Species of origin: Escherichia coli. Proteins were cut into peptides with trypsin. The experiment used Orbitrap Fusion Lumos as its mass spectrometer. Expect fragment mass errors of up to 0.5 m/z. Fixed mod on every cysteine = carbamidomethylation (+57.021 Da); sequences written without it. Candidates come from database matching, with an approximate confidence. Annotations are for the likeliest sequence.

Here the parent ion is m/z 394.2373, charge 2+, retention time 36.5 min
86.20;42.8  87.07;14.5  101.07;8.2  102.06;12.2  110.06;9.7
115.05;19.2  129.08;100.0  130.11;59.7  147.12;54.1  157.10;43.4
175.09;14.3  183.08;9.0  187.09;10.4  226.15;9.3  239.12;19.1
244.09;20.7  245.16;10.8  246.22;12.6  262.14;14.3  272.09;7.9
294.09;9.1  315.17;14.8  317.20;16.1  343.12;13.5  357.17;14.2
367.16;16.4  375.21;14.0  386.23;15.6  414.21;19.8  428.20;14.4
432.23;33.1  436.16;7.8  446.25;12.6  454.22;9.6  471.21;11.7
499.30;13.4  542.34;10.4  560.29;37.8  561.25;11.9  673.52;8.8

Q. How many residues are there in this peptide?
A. The peptide has 7 residues.

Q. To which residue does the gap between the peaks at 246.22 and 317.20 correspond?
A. A difference of 70.98 is observed; it matches alanine (A), residue mass 71.04.

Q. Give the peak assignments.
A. 102.06: a(1), 129.08: y(1)-H2O, 147.12: y(1), 226.15: b(2)-H2O, 244.09: b(2), 246.22: y(2), 315.17: a(3), 317.20: y(3), 343.12: b(3), 454.22: b(4)-NH3, 471.21: b(4), 542.34: b(5)

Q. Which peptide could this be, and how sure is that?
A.
* ENVKAVK	0.95
* NEVKAVK	0.05